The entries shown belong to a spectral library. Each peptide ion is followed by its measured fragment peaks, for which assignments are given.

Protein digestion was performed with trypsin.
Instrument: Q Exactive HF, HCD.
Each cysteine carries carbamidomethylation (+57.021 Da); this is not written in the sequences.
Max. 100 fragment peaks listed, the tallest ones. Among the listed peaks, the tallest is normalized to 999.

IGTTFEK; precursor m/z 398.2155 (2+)
103.448 <17>
112.087 <22>
120.081 <419> Imm-F
129.102 <213> y1-H2O
130.086 <74> y1-NH3
136.076 <99>
136.491 <18>
137.698 <15>
139.531 <15>
143.117 <72> a2
147.113 <155> y1
157.133 <97>
165.102 <34>
171.112 <135> b2
175.119 <29>
193.097 <137>
200.414 <14>
207.959 <14>
209.885 <104>
218.149 <18>
240.135 <32>
242.113 <29>
242.149 <14>
246.180 <24>
249.123 <34> int TF
256.093 <18>
258.143 <96> y2-H2O
260.195 <68>
276.154 <100> y2
299.137 <17>
302.075 <26>
302.107 <23>
329.230 <16>
332.668 <36> y6-H2O^2
339.507 <17>
343.177 <18>
368.229 <103>
378.165 <19> int TFE
379.196 <21>
383.235 <103>
416.263 <70>
423.221 <146> y3
437.027 <18>
478.274 <150>
479.211 <21> int TTFE
484.274 <122>
491.246 <71>
493.277 <201>
500.281 <25>
518.217 <59>
519.286 <22>
524.268 <133> y4
586.327 <21>
610.312 <18>
625.316 <224> y5
629.326 <25>
630.314 <85>
646.333 <31>
664.331 <329> y6-H2O
682.341 <999> y6
682.439 <16>
Conf.: 99%

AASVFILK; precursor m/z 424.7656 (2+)
110.329 <103>
115.087 <999> a2
120.081 <512> Imm-F
124.792 <105>
129.103 <156> y1-H2O
130.065 <666>
136.076 <912>
143.081 <807> b2
147.113 <244> y1
159.091 <195>
168.101 <135>
170.060 <166>
175.088 <131>
175.119 <532>
233.165 <136> int FI-CO
238.195 <110>
260.197 <498> y2
261.162 <123> int FI
287.013 <113>
302.096 <989>
321.524 <132>
334.177 <759> int SVF
361.184 <816>
412.732 <111>
447.259 <157> int SVFI
520.352 <532> y4
619.419 <161> y5
706.449 <984> y6
777.485 <194> y7
Conf.: 99%